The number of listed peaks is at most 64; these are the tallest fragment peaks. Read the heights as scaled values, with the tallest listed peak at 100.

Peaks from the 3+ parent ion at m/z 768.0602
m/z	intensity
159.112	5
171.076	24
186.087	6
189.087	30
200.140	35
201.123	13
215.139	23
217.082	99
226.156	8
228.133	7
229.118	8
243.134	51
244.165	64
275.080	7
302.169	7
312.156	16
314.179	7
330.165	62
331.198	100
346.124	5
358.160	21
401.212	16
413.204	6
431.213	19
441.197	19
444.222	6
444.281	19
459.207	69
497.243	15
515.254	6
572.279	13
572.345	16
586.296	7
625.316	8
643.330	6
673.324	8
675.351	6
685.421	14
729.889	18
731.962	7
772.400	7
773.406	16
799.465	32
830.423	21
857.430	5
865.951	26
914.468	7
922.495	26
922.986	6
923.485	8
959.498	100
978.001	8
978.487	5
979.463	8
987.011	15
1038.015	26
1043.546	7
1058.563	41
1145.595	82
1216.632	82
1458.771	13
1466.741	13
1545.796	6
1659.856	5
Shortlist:
  TDLEIANSK(gg)ASVC(cam)NLQISPK, probability 99%
Mods: a diglycine remnant of ubiquitin on K9 and carbamidomethylation on C13
Share of listed intensity explained: 88%
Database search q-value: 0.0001
Species: Mus musculus
Identified fragments:
331.198,y3
959.498,y8
217.082,b2
1216.632,y11
1145.595,y10
459.207,b4
244.165,y2
330.165,b3
243.134,int LE
1058.563,y9
200.140,int NL-CO
799.465,y7
189.087,a2
922.495,y16^2
865.951,y15^2
215.139,int LE-CO
358.160,int DLE
830.423,y14^2
431.213,a4
441.197,b4-H2O
444.281,y4
729.889,y12^2
401.212,int SK(gg)A
312.156,b3-H2O
572.345,y5
773.406,y13^2
987.011,y17^2
685.421,y6
1458.771,y12
201.123,int IS
229.118,int DL
226.156,y2-H2O
625.316,b6-H2O
978.001,y17-H2O^2
314.179,int K(gg)A
228.133,int NL
275.080,int C(cam)N
302.169,a3
1043.546,y18^2
444.222,int NSK(gg)
1545.796,y13
643.330,b6
515.254,int ANSK(gg)
186.087,int AN
1659.856,y14
978.487,y17-NH3^2
857.430,y15-NH3^2

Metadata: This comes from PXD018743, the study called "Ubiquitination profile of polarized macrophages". Material from Mus musculus was analysed. The study profiles protein ubiquitination in mouse macrophages polarized by different stimuli. Macrophages treated with PBS (control), LPS (pro-inflammatory) or IL-4 (alternative stimulation) were subjected to ubiquitin-remnant (K-ε-GG) peptide enrichment and label-free LC-MS/MS, one run per condition. Experimental condition: material: macrophages; treatment: vehicle (PBS); extract: K-ε-GG ubiquitin remnant peptide enrichment. The peptides result from digestion with trypsin. Instrument: Q Exactive; fragmentation: HCD.